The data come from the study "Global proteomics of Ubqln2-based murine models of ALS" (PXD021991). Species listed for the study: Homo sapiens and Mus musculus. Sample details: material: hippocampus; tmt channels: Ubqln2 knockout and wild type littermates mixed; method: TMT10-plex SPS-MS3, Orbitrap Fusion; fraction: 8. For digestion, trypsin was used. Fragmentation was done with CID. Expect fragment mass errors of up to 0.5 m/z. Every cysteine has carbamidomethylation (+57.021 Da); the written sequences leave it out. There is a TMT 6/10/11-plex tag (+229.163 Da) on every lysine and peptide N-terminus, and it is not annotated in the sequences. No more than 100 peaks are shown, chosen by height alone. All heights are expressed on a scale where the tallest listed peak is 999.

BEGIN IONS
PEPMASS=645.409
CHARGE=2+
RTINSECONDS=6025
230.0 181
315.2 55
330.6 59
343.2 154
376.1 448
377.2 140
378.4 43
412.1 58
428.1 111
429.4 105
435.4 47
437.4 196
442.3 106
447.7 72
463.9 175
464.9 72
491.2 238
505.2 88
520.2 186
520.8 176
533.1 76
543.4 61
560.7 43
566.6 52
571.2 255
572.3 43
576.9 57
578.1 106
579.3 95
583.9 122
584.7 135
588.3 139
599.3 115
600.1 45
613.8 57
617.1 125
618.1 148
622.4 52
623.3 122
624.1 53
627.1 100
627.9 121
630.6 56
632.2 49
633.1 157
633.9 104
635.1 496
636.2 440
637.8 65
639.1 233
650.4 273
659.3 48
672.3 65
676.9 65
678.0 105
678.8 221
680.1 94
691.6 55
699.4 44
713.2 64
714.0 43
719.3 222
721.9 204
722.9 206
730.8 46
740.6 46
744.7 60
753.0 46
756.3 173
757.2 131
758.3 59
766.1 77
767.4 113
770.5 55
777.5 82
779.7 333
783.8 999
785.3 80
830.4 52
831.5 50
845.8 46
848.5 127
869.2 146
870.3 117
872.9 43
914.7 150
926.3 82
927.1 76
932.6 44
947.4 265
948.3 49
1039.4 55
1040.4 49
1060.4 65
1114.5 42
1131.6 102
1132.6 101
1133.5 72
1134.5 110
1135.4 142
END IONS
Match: IVETIEK (prob. 40%); alternatively LVETLEK (prob. 40%); alternatively LVELTEK (prob. 15%)
Identified fragments (best match):
a1	315.2
b1	343.2
y1	376.1
y1 isotope	377.2
b2	442.3
y2	505.2
b3	571.2
b3 isotope	572.3
y3	618.1
b4	672.3
y4	719.3
b5-H2O	767.4
b5	785.3
y5-H2O	830.4
y5	848.5
y6	947.4
y6 isotope	948.3